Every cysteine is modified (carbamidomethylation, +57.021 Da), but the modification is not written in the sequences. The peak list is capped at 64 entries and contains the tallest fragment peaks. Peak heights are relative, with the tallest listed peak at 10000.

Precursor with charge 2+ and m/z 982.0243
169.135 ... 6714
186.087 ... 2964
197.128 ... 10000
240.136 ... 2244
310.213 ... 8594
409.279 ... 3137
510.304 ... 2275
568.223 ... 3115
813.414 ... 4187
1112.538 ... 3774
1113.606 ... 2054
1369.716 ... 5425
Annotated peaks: y7 813.414 | y10 +AVE 1112.538 | b2 +GQ 186.087 | PVL internal 310.213 | PVLV internal 409.279
Peptide matches:
#1 GQPVLVGTVAVETSDYISK: about even

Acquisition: Species in the dataset: Streptococcus pneumoniae TIGR4 and Streptococcus pneumoniae D39. Recorded for this sample: strain: TIGR4; genotype: wild type; material: cell lysate; extract: size-exclusion fractions 4-5, >10 kDa, SDS-PAGE band. Proteolysis: trypsin. Mass spectrometer: Q Exactive HF.